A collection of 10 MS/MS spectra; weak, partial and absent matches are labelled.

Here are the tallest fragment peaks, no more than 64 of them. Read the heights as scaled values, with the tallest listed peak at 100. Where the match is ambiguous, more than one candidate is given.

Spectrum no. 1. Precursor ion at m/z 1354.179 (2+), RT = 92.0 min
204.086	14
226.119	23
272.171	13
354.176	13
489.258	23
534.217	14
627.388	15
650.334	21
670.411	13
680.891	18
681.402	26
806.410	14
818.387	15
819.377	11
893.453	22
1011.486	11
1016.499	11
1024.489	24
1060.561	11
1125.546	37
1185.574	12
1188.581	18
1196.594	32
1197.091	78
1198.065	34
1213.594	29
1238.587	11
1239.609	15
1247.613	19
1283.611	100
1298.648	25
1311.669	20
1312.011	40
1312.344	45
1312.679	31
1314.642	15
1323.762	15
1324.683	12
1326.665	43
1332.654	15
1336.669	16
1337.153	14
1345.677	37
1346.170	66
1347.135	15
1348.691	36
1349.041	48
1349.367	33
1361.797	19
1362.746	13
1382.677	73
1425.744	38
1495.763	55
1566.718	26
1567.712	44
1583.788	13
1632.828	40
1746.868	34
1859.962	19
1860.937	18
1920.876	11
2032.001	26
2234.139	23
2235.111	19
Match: LPTPTYGDLNHLVSATMSGVTTC(cam)LR picked at isotope +3
ID confidence: confident
Peak identities: {"y5": 650.33, "y7": 806.41, "y8": 893.45, "y9": 1024.49, "y10": 1125.55, "y11": 1196.59, "y12": 1283.61, "y13": 1382.68, "y14": 1495.76, "y15": 1632.83, "y16": 1746.87, "y17": 1859.96, "y19": 2032.00, "y19^2+": 1016.50, "y22^2+": 1197.09, "y23^2+": 1247.61, "y22-NH3^2+": 1188.58, "y23-H2O^2+": 1238.59}

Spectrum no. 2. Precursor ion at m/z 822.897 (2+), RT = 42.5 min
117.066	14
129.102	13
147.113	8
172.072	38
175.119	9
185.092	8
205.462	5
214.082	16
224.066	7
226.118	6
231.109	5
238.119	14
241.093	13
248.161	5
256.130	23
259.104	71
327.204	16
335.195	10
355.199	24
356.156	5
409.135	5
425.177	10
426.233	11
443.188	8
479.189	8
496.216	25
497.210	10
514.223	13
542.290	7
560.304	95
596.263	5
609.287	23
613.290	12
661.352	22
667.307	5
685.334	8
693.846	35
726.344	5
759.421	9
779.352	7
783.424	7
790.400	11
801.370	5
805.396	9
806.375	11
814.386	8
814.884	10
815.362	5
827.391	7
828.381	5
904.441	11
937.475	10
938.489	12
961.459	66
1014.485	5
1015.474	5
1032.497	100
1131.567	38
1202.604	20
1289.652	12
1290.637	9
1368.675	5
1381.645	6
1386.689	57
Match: (cam)-SNPSAVAGNETPGASTK
ID confidence: possible
Peak identities: {"y1": 147.11, "y2": 248.16, "y3": 335.20, "y6": 560.30, "y7": 661.35, "y8": 790.40, "y9": 904.44, "y10": 961.46, "y11": 1032.50, "y12": 1131.57, "y13": 1202.60, "y15": 1386.69, "y15^2+": 693.85, "b2": 259.10, "b3": 356.16, "b4": 443.19, "b5": 514.22, "b6": 613.29, "y1-H2O": 129.10, "y6-H2O": 542.29, "y11-H2O": 1014.49, "y11-NH3": 1015.47, "y15-H2O": 1368.68, "y15-NH3^2+": 685.33, "b2-H2O": 241.09, "b4-H2O": 425.18, "b5-H2O": 496.22, "b6-NH3": 596.26, "b7-NH3": 667.31, "a1": 117.07, "a2": 231.11, "parent-NH3^2+": 814.39, "int. GN": 172.07, "int. PS": 185.09, "int. PGA": 226.12, "int. PSA-H2O": 238.12, "int. PSA": 256.13, "int. PSAV": 355.20, "int. PSAVA": 426.23, "parent-NH3^2+ M+1": 814.88}

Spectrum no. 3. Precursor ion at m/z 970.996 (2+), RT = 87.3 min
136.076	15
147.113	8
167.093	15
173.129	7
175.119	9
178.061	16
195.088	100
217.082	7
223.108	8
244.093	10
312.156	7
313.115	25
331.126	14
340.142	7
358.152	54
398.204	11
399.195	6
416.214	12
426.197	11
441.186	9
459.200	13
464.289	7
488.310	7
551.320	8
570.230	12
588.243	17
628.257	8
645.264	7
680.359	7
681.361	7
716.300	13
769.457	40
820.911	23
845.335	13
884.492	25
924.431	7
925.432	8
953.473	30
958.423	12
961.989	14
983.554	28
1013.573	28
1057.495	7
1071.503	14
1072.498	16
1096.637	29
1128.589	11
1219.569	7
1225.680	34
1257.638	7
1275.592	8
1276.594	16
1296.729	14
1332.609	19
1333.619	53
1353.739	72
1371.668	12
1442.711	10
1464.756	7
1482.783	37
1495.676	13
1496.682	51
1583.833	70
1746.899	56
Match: GHYTEGAELVDSVLD(-h2o)VVR
ID confidence: possible
Other candidates: GHYTEGAELVDS(-h2o)VLDVVR (unlikely)
Peak identities for the first candidate: {"y1": 175.12, "y7": 769.46, "y8": 884.49, "y9": 983.55, "y10": 1096.64, "y11": 1225.68, "y12": 1296.73, "y13": 1353.74, "y14": 1482.78, "y15": 1583.83, "y16": 1746.90, "b2": 195.09, "b3": 358.15, "b4": 459.20, "b5": 588.24, "b6": 645.26, "b7": 716.30, "b9": 958.42, "b10": 1057.50, "b3-H2O": 340.14, "b4-H2O": 441.19, "b5-H2O": 570.23, "a2": 167.09, "parent-H2O^2+": 961.99, "imm Y": 136.08}

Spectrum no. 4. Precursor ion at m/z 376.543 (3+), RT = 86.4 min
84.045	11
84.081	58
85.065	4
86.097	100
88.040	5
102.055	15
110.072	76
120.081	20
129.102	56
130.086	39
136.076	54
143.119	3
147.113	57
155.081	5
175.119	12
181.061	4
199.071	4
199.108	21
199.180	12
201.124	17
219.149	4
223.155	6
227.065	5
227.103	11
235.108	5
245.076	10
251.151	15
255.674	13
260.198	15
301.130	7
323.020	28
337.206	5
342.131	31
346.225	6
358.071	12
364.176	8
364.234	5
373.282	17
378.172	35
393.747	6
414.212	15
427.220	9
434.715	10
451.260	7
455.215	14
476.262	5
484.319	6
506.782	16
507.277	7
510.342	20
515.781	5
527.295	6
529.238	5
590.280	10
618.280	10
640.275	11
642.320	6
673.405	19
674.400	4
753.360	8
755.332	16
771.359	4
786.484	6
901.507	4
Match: PEDLYHLIK
ID confidence: confident
Peak identities: {"y1": 147.11, "y2": 260.20, "y3": 373.28, "y4": 510.34, "y4^2+": 255.67, "y5": 673.41, "y5^2+": 337.21, "y6": 786.48, "y6^2+": 393.75, "y7": 901.51, "y7^2+": 451.26, "y8^2+": 515.78, "b2": 227.10, "b3": 342.13, "b4": 455.22, "b5": 618.28, "b6": 755.33, "b6^2+": 378.17, "b7^2+": 434.72, "y1-H2O": 129.10, "y1-NH3": 130.09, "y8-H2O^2+": 506.78, "y8-NH3^2+": 507.28, "a2": 199.11, "a4": 427.22, "a5": 590.28, "int. HL-CO": 223.16, "int. ED-H2O": 227.07, "int. ED": 245.08, "int. HL": 251.15, "int. YH": 301.13, "int. HLI": 364.23, "int. LYH": 414.21, "int. LYHL": 527.30, "int. DLYH": 529.24, "imm E-H2O": 84.05, "imm K-NH3": 84.08, "imm L/I": 86.10, "imm D": 88.04, "imm E": 102.06, "imm H": 110.07, "imm Y": 136.08}

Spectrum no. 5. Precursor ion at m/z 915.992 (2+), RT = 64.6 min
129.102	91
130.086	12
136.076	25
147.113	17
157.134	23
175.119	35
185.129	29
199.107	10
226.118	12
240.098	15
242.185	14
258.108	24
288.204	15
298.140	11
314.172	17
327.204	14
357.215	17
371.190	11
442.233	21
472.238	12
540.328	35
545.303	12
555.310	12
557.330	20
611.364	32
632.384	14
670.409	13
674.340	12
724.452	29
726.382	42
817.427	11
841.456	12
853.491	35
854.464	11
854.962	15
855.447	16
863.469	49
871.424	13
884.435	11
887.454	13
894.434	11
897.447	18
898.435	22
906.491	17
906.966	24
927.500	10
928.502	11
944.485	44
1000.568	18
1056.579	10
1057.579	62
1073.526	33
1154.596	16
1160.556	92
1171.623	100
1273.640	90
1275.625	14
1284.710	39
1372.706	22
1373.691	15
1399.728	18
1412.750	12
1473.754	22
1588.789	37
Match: LKDTVLSEGNVEQELR picked at isotope +1
ID confidence: confident
Peak identities: {"y1": 175.12, "y2": 288.20, "y4": 545.30, "y5": 674.34, "y7": 887.45, "y8": 944.49, "y9": 1073.53, "y10": 1160.56, "y11": 1273.64, "y12": 1372.71, "y13": 1473.75, "y14": 1588.79, "b2": 242.19, "b3": 357.22, "b5": 557.33, "b6": 670.41, "parent-H2O^2+": 906.49, "parent-NH3^2+": 906.97, "int. QEL": 371.19}

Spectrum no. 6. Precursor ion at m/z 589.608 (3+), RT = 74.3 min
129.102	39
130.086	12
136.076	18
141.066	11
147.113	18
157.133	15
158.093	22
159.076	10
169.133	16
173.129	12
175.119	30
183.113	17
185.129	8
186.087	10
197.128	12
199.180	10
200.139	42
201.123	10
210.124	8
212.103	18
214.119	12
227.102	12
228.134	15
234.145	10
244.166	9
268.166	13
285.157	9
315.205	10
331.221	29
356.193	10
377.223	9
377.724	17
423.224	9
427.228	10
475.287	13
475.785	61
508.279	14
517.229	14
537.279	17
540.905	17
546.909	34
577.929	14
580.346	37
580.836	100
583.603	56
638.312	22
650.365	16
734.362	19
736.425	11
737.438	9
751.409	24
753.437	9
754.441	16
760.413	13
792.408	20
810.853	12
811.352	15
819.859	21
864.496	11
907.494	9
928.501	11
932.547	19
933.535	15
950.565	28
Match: unidentified

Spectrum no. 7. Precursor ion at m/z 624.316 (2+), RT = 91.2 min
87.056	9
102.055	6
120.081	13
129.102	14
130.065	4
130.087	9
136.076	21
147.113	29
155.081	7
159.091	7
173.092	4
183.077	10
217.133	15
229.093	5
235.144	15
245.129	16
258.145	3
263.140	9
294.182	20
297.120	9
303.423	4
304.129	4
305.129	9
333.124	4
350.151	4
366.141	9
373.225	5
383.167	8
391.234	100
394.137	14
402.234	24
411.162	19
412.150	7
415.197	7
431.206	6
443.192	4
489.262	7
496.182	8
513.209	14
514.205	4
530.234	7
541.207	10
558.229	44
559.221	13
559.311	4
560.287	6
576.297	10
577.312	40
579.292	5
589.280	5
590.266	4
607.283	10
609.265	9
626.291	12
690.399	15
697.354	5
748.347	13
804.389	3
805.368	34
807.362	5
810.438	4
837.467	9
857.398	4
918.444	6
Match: (pyro)-EANNFLWPFK
ID confidence: likely
Peak identities: {"y1": 147.11, "y2": 294.18, "y3": 391.23, "y4": 577.31, "y5": 690.40, "y6": 837.47, "b2": 183.08, "b3": 297.12, "b4": 411.16, "b5": 558.23, "b7": 857.40, "y1-H2O": 129.10, "y1-NH3": 130.09, "y3-H2O": 373.23, "y4-NH3": 560.29, "b4-NH3": 394.14, "b5-NH3": 541.21, "a2": 155.08, "a4": 383.17, "a5": 530.23, "int. PF-CO": 217.13, "int. NN": 229.09, "int. PF": 245.13, "int. WPF": 431.21, "imm N": 87.06, "imm E": 102.06, "imm F": 120.08, "imm W": 159.09}

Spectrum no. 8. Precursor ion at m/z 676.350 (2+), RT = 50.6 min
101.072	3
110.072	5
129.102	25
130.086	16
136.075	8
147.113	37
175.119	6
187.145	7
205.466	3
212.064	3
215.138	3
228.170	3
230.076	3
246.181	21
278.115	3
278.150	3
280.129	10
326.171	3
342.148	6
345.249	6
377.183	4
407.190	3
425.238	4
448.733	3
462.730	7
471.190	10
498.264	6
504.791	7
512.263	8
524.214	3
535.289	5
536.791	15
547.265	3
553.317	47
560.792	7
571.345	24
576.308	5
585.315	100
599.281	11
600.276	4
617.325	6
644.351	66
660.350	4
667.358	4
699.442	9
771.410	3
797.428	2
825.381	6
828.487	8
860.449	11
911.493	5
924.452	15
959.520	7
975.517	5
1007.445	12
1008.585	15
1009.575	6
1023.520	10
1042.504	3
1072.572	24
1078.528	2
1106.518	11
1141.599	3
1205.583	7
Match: (pyro)-EAPPM(ox)EKPEVVK
ID confidence: likely
Peak identities: {"y1": 147.11, "y2": 246.18, "y3": 345.25, "y5": 571.35, "y6": 699.44, "y7": 828.49, "y8": 975.52, "y9": 1072.57, "y9^2+": 536.79, "y10^2+": 585.32, "b3": 280.13, "b4": 377.18, "b5": 524.21, "b9": 1007.45, "b10": 1106.52, "b11": 1205.58, "y1-H2O": 129.10, "y1-NH3": 130.09, "y2-H2O": 228.17, "y9-CH4SO^2+": 504.79, "y10-CH4SO^2+": 553.32, "y10-H2O^2+": 576.31, "a10": 1078.53, "parent-CH4SO^2+": 644.35, "int. PEV": 326.17, "int. PPM(ox)": 342.15, "int. PEVV": 425.24, "int. PPM(ox)E": 471.19}

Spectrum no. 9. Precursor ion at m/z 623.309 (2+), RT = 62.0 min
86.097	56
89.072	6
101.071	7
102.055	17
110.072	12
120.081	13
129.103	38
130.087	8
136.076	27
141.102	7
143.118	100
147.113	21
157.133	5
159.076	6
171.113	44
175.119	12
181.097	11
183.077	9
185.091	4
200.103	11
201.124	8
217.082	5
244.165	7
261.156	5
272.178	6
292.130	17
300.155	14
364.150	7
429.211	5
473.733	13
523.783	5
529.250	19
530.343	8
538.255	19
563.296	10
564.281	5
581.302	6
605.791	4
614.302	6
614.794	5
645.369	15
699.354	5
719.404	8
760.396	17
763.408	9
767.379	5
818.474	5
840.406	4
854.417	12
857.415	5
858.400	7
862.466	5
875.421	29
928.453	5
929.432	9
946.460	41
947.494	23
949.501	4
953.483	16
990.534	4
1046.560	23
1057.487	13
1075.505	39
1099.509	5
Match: GIEADDDRLNK
ID confidence: confident
Peak identities: {"y1": 147.11, "y2": 261.16, "y4": 530.34, "y5": 645.37, "y6": 760.40, "y7": 875.42, "y8": 946.46, "y8^2+": 473.73, "y9": 1075.51, "y9^2+": 538.26, "b2": 171.11, "b3": 300.16, "b10": 1099.51, "y1-H2O": 129.10, "y1-NH3": 130.09, "y7-H2O": 857.42, "y7-NH3": 858.40, "y7-H2O^2+": 429.21, "y8-H2O": 928.45, "y8-NH3": 929.43, "y9-H2O": 1057.49, "y9-H2O^2+": 529.25, "a2": 143.12, "parent-H2O^2+": 614.30, "parent-NH3^2+": 614.79, "imm L/I": 86.10, "imm E": 102.06}

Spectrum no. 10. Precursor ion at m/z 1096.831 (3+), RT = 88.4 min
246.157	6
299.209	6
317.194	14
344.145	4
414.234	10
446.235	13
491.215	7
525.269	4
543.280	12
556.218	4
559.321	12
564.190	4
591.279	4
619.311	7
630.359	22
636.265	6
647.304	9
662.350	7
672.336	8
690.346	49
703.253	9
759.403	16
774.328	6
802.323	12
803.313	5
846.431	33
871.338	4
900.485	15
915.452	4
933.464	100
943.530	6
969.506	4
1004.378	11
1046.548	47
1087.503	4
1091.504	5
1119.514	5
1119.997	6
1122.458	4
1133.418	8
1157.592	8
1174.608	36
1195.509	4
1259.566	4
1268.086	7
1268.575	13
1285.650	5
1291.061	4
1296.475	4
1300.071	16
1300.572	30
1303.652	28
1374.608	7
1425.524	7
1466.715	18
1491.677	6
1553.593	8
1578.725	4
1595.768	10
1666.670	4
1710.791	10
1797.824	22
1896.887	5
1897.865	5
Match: AKVDEFPLC(triox)GHM(ox)VSDEYEQLSSEALEAAR
ID confidence: probable
Peak identities: {"y2": 246.16, "y3": 317.19, "y4": 446.24, "y5": 559.32, "y6": 630.36, "y7": 759.40, "y8": 846.43, "y9": 933.46, "y10": 1046.55, "y11": 1174.61, "y12": 1303.65, "y13": 1466.72, "y14": 1595.77, "y15": 1710.79, "y16": 1797.82, "y17": 1896.89, "y20^2+": 1119.51, "y23^2+": 1300.07, "b3": 299.21, "b4": 414.23, "b5": 543.28, "b6": 690.35, "b8": 900.49, "b13": 1491.68, "y9-H2O": 915.45, "y11-NH3": 1157.59, "y12-H2O": 1285.65, "y14-NH3": 1578.73, "y20-CH4SO^2+": 1087.50, "y23-H2O^2+": 1291.06, "b5-H2O": 525.27, "b6-H2O": 672.34, "a6": 662.35, "int. VDE": 344.15, "int. VDEF": 491.22, "int. PLC(triox)GH": 556.22, "int. PLC(triox)GHM(ox)": 703.25, "y23^2+ M+1": 1300.57}

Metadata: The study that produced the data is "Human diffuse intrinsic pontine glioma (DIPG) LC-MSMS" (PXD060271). The sample derives from Homo sapiens. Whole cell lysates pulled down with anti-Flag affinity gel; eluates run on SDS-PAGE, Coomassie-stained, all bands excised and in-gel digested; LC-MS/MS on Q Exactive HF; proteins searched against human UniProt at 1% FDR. Proteolysis: trypsin. Mass spectrometer Q Exactive HF, fragmentation HCD.